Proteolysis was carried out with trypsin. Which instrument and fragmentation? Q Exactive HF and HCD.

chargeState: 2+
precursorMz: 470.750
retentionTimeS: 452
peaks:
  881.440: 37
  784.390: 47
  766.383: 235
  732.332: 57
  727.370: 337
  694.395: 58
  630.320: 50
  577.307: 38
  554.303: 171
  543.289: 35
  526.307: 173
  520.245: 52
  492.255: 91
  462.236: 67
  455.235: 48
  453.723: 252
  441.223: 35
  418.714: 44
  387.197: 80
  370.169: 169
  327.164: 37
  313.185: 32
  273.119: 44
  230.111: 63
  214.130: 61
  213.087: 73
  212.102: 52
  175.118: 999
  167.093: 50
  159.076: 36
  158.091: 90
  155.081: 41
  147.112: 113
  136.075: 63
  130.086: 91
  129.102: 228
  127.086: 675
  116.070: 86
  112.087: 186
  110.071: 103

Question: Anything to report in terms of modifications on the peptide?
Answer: Yes (carbamidomethylation on the N-terminus).

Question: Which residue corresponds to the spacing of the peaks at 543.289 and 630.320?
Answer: Delta = 87.031; match: serine (S) (residue mass 87.032).

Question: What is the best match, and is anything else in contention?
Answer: [Carbamidomethyl]-RPSGVPDR
P(correct): 0.85

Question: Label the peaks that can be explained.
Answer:
| m/z | ion |
|---|---|
| 112.087 | imm. R-NH3 |
| 158.091 | y1-NH3 |
| 175.118 | y1 |
| 213.087 | internal-PD |
| 214.130 | b1 |
| 273.119 | y2-NH3 |
| 370.169 | y3-NH3 |
| 387.197 | y3 |
| 455.235 | b4 |
| 462.236 | prec-NH3^2 |
| 526.307 | a5 |
| 543.289 | y5 |
| 554.303 | b5 |
| 630.320 | y6 |
| 727.370 | y7 |
| 766.383 | b7 |

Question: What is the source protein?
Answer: Immunoglobulin lambda-1 light chain (P0DOX8), residues 56 to 63 (shared; other genes: 7).

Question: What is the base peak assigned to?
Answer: The signal at m/z 175.118 corresponds to y1, namely the last residue (R), charge 1+.

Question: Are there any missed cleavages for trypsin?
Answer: Missed sites: 0.

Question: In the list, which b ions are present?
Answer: b1, b4, b5 and b7.